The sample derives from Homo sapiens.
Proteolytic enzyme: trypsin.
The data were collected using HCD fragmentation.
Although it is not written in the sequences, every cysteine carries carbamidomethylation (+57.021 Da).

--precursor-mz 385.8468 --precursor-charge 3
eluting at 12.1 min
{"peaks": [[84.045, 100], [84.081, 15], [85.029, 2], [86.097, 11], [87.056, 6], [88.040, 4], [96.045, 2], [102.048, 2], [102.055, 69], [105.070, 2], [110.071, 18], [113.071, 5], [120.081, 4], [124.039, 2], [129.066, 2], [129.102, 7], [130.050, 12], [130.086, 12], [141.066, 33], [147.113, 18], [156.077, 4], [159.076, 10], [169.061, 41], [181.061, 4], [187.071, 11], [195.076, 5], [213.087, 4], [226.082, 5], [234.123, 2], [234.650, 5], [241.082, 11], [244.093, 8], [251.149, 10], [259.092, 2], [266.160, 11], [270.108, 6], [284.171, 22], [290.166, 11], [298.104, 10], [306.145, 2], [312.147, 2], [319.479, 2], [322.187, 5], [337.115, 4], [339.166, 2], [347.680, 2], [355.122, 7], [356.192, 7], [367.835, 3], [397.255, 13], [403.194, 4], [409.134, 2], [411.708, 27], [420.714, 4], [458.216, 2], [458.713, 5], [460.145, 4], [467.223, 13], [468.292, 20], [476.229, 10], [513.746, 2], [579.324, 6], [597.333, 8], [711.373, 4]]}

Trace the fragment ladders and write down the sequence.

The precursor ion at m/z 385.8468 carries charge 3+, so its neutral mass is 1154.519 Da.

From the C-terminus, the y series, with water plus one proton (19.018) as its origin:
y1 147.113: +128.095 = K
y2 284.171: +137.058 = H
y3 397.255: +113.084 = L/I
y4 468.292: +71.037 = A
y5 597.333: +129.041 = E
y6 711.373: +114.040 = N
MH+ - last y ion: 444.15 = a stretch of undetermined residues

Putting the steps together: {444.15}NEALHK. This is not a full sequence. Read L as L or I.

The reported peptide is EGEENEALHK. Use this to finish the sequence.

444.15 Da is EGEE, whose residues add up to 444.149.
The peptide's calculated mass is 1154.520 Da.

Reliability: near certain, 99%
Explained peaks: 147.113: y1, 284.171: y2, 397.255: y3, 468.292: y4, 234.650: y4++, 597.333: y5, 711.373: y6, 356.192: y6++, 420.714: y7++, 513.746: y9++, 187.071: b2, 129.102: y1-H2O, 130.086: y1-NH3, 266.160: y2-H2O, 579.324: y5-H2O, 290.166: y5-H2O++, 347.680: y6-NH3++, 411.708: y7-H2O++, 476.229: y8-H2O++, 169.061: b2-H2O, 298.104: b3-H2O, 102.055: a1, 159.076: a2, 226.082: internal EN-H2O, 241.082: internal EE-H2O, 244.093: internal EN, 251.149: internal LH, 259.092: internal EE, 322.187: internal ALH, 84.045: immonium E-H2O, 84.081: immonium K-NH3, 86.097: immonium L/I, 87.056: immonium N, 110.071: immonium H